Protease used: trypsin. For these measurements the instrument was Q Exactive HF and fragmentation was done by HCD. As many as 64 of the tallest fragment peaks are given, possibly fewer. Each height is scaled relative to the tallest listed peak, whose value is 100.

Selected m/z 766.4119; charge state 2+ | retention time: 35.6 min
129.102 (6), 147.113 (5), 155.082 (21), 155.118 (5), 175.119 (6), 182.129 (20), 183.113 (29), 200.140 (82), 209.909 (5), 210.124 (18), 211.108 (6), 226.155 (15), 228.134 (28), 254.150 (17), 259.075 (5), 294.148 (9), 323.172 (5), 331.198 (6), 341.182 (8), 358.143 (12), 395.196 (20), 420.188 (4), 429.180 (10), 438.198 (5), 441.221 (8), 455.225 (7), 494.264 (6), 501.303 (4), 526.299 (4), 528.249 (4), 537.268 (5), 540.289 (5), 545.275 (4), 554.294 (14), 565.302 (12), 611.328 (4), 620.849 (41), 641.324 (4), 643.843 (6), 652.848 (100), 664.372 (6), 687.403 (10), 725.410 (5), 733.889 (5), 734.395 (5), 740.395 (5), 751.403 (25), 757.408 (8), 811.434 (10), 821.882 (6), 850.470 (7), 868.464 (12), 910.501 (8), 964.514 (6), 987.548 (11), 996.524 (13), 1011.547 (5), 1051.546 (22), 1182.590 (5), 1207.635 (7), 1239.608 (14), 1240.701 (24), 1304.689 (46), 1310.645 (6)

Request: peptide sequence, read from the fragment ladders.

The precursor at m/z 766.4119 with charge 2+ has a neutral mass of 1530.809 Da.

y series (read from the C-terminus; start 19.018, water plus a proton):
y1 147.113: +128.095 = K
y2 294.148: +147.035 = M(+15.99)
y3 395.196: +101.048 = T
y4 494.264: +99.068 = V
y5 565.302: +71.038 = A
y6 664.372: +99.070 = V
y7 751.403: +87.031 = S
y8 850.470: +99.067 = V
y9 964.514: +114.044 = N
y10 1051.546: +87.032 = S
y 1207.635: +156.089 = a gap that fits R, or G + V (order open)
y 1304.689: +97.054 = P
Remaining mass between the last y ion and MH+: 227.13 = a gap that fits A + R, or L/I + N, or Q + V (order open)

From these steps alone: <gap 227.13>P<gap 156.089>SNVSVAVTM(+15.99)K.

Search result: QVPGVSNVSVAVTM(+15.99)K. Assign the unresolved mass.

227.13 Da is QV, whose residues add up to 227.127.
156.089 Da is GV, whose residues add up to 156.090.
Calculated mass 1530.808 Da; observed 1530.809 Da.

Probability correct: 0.99
Assigned peaks:
129.102 → y1-H2O
147.113 → y1
155.082 → PG internal
200.140 → a2
210.124 → b2-H2O
211.108 → b2-NH3
228.134 → b2
254.150 → VPG internal
294.148 → y2
331.198 → y3-CH4SO
341.182 → PGVS internal
395.196 → y3
455.225 → PGVSN internal
494.264 → y4
501.303 → y5-CH4SO
554.294 → PGVSNV internal
565.302 → y5
620.849 → y13-CH4SO^2+
643.843 → y13-H2O^2+
652.848 → y13^2+
664.372 → y6
687.403 → y7-CH4SO
751.403 → y7
757.408 → precursor-H2O^2+
850.470 → y8
964.514 → y9
987.548 → y10-CH4SO
1051.546 → y10
1207.635 → y12
1304.689 → y13
Probable co-eluting peptide: QM(+15.99)VAVIAC(+57.02)TAGGEGAGSLAVHER (3+, m/z 767.38): y1 175.119, y3 441.221, y4 540.289, b5 545.275, y5 611.328, y8 868.464, y10 996.524, y12 1182.590, y13 1239.608, y14 1310.645